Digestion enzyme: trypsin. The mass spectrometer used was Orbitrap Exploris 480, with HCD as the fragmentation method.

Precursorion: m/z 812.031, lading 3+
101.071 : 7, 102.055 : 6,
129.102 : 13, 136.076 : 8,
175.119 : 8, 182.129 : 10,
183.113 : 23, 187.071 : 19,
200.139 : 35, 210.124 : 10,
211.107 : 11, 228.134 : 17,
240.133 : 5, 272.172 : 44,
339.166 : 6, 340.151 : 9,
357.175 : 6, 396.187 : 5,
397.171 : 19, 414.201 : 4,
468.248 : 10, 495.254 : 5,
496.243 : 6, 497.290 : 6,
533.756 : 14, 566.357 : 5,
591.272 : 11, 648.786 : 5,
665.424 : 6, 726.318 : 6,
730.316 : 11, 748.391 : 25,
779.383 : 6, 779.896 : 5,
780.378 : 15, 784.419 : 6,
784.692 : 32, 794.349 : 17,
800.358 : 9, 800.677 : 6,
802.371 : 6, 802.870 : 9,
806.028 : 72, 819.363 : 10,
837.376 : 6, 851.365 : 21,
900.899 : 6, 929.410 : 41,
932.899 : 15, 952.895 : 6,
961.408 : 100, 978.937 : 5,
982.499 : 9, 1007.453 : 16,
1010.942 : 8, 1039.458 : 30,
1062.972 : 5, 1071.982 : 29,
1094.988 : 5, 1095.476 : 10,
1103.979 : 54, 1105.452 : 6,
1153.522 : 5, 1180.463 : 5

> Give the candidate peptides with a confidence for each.
1) QVEGVGYNQYDDSM(ox)TASQNRR, high

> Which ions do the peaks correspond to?
y16^2: 961.408
p-H2O^3: 806.028
y19^2: 1103.979
y16-CH4SO^2: 929.410
a2: 200.139
y18^2: 1039.458
y19-CH4SO^2: 1071.982
y14^2: 851.365
b4-NH3: 397.171
internal EG: 187.071
y13^2: 794.349
b2: 228.134
y18-CH4SO^2: 1007.453
y15^2: 932.899
y9^2: 533.756
b2-NH3: 211.107
y12^2: 730.316
y10^2: 591.272
b2-H2O: 210.124
y19-NH3^2: 1095.476
y14-CH4SO^2: 819.363
b3-NH3: 340.151
immonium Y: 136.076
y17^2: 1010.942
y1: 175.119
a1: 101.071
b3-H2O: 339.166
immonium E: 102.055
y16-NH3^2: 952.895
b5-NH3: 496.243
y15-CH4SO^2: 900.899
b3: 357.175
y11^2: 648.786
y20^2: 1153.522
b5-H2O: 495.254
b4-H2O: 396.187
b4: 414.201